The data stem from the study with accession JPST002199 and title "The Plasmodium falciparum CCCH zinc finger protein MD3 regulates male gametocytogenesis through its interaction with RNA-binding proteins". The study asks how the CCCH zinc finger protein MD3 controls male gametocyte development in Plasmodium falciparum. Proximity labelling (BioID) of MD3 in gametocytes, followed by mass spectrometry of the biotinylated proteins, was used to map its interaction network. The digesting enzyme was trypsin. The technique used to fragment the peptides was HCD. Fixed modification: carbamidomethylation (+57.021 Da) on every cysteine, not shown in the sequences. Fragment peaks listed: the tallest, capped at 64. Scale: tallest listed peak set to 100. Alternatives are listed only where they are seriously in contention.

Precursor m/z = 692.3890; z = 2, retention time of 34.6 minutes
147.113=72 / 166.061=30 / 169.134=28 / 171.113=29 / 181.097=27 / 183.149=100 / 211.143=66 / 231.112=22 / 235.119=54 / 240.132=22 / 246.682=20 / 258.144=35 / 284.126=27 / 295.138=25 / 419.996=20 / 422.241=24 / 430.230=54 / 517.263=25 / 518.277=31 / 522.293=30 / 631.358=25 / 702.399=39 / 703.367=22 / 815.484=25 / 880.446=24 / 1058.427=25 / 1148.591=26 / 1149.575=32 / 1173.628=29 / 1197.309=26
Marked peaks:
147.113  y1 +K
518.277  y4 +EEI
631.358  y5 +I
702.399  y6 +A
815.484  y7 +L
1173.628  y10 +ETQ
211.143  b2 +PL
183.149  a2
Hits:
- PLETQLAIEEIK [medium]
- PLETQLALEEIK [very low]
Precursor neutral mass: 1382.763 Da